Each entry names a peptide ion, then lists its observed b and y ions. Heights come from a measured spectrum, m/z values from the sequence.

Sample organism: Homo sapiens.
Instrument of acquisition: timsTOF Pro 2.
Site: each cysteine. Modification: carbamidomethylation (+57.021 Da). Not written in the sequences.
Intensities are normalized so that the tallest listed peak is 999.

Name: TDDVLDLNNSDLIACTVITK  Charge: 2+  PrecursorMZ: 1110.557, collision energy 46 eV
1448.741 / 478 y13
1428.685 / 647 b13
1220.656 / 358 y11
1087.490 / 584 b10
905.512 / 415 y8
886.415 / 999 b8
792.428 / 352 y7
772.372 / 553 b7
659.288 / 792 b6
561.361 / 685 y5
544.261 / 698 b5
460.313 / 679 y4
431.177 / 622 b4
361.245 / 659 y3

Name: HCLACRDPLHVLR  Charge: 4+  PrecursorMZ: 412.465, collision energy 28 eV
734.467 / 474 y6
637.414 / 363 y5
618.835 / 612 y10^2+
583.317 / 391 y9^2+
524.330 / 426 y4
457.192 / 758 b7^2+
411.181 / 999 b3
387.271 / 501 y3
298.097 / 391 b2

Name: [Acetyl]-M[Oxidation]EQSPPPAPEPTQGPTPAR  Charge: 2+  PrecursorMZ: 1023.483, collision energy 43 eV
1512.781 / 541 y15
1415.728 / 804 y14
1320.578 / 308 b12
1150.585 / 579 y11
924.490 / 443 y9
896.382 / 263 b8
827.437 / 924 y8
825.345 / 736 b7
631.239 / 992 b5
534.186 / 751 b4
447.154 / 999 b3

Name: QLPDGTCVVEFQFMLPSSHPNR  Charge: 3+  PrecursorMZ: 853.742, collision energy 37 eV
1185.583 / 279 y10
1159.538 / 635 y20^2+
1038.515 / 377 y9
1024.988 / 394 y17^2+
974.464 / 508 y16^2+
907.474 / 51 y8
844.914 / 474 y14^2+
795.380 / 567 y13^2+
794.390 / 698 y7
612.299 / 677 b6
610.306 / 343 y5
593.295 / 639 y10^2+
454.241 / 669 y8^2+
397.699 / 999 y7^2+
386.215 / 466 y3

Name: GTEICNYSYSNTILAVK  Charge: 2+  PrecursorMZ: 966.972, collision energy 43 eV
1095.604 / 954 y10
1008.572 / 257 y9
925.372 / 117 b8
845.509 / 428 y8
838.340 / 428 b7
758.477 / 599 y7
675.277 / 400 b6
644.434 / 54 y6
561.234 / 459 b5
543.386 / 666 y5
430.302 / 999 y4
401.203 / 653 b4
288.119 / 459 b3

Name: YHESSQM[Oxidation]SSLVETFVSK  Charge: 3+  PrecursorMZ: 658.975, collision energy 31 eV
1394.589 / 164 b12
1166.478 / 57 b10
1096.589 / 137 y10
1053.394 / 253 b9
1009.556 / 150 y9
966.362 / 143 b8
922.524 / 394 y8
906.428 / 171 y16^2+
879.330 / 126 b7
809.440 / 906 y7
748.322 / 411 b13^2+
732.295 / 635 b6
710.372 / 656 y6
697.798 / 381 b12^2+
633.277 / 388 b11^2+
622.316 / 249 y11^2+
604.236 / 139 b5
583.743 / 322 b10^2+
581.329 / 852 y5
517.204 / 769 b4
483.685 / 325 b8^2+
480.282 / 274 y4
461.766 / 373 y8^2+
440.169 / 999 b7^2+
366.651 / 335 b6^2+
333.213 / 280 y3
301.130 / 318 b2

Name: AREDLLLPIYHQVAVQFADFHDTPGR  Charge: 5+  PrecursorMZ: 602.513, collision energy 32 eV
1460.692 / 225 y13
1184.667 / 135 b10
1015.459 / 205 y9
944.422 / 248 y8
912.942 / 300 y16^2+
811.467 / 510 b7
780.384 / 336 y14^2+
774.930 / 344 b13^2+
730.849 / 344 y13^2+
698.383 / 983 b6
695.331 / 326 y12^2+
682.327 / 251 y6
645.797 / 261 y11^2+
585.299 / 422 b5
581.767 / 355 y10^2+
545.268 / 269 y5
472.215 / 999 b4
454.764 / 424 b8^2+
430.241 / 62 y4
415.201 / 572 y7^2+
341.667 / 474 y6^2+
329.193 / 225 y3

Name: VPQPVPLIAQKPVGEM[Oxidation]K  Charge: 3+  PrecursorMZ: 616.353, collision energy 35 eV
1229.692 / 114 y11
1116.608 / 332 y10
1003.524 / 105 y9
932.487 / 277 y8
915.566 / 182 b9
844.529 / 257 b8
825.966 / 281 y15^2+
804.428 / 124 y7
761.937 / 566 y14^2+
731.445 / 279 b7
713.410 / 330 y13^2+
676.333 / 596 y6
663.876 / 999 y12^2+
615.350 / 382 y11^2+
586.364 / 238 b11^2+
579.281 / 146 y5
521.308 / 229 b5
502.266 / 495 y9^2+
480.212 / 195 y4
422.240 / 217 b4
325.187 / 403 b3
294.148 / 304 y2

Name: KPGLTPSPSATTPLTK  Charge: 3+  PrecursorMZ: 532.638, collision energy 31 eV
936.515 / 246 b10
915.515 / 310 y9
865.478 / 143 b9
818.462 / 421 y8
734.406 / 408 y15^2+
731.430 / 466 y7
681.393 / 519 b7
660.393 / 485 y6
618.335 / 363 b13^2+
559.345 / 284 y5
550.303 / 196 y11^2+
497.308 / 535 b5
458.297 / 999 y4
458.261 / 763 y9^2+
433.243 / 363 b9^2+
396.261 / 178 b4
341.200 / 223 b7^2+
283.176 / 278 b3

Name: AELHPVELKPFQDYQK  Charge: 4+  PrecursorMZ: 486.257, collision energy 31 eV
925.441 / 427 y7
889.478 / 507 b8
828.389 / 388 y6
814.925 / 261 y13^2+
776.394 / 641 b7
752.893 / 638 b13^2+
746.396 / 999 y12^2+
681.320 / 534 y5
553.262 / 638 y4
463.224 / 653 y7^2+
451.230 / 380 b4

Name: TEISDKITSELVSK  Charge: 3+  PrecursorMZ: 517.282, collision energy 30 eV
1004.599 / 260 y9
975.499 / 352 b9
888.467 / 99 b8
876.504 / 462 y8
787.420 / 287 b7
763.420 / 479 y7
724.896 / 732 y13^2+
674.336 / 280 b6
662.372 / 500 y6
660.374 / 291 y12^2+
603.832 / 705 y11^2+
575.340 / 352 y5
560.316 / 540 y10^2+
546.241 / 414 b5
446.297 / 503 y4
431.214 / 267 b4
333.213 / 164 y3
231.098 / 999 b2

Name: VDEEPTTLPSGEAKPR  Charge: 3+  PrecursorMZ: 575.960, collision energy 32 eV
1253.685 / 39 y12
1156.632 / 109 y11
1069.505 / 128 b10
1055.584 / 78 y10
954.537 / 192 y9
885.420 / 69 b8
841.453 / 999 y8
813.902 / 125 y15^2+
772.336 / 80 b7
756.389 / 109 y14^2+
744.400 / 290 y7
691.867 / 172 y13^2+
671.288 / 61 b6
657.368 / 131 y6
627.346 / 419 y12^2+
600.346 / 113 y5
578.820 / 154 y11^2+
570.241 / 69 b5
528.296 / 141 y10^2+
477.772 / 145 y9^2+
473.188 / 155 b4
471.304 / 155 y4
421.230 / 236 y8^2+
344.145 / 266 b3
272.172 / 168 y2
236.156 / 103 y4^2+
215.103 / 200 b2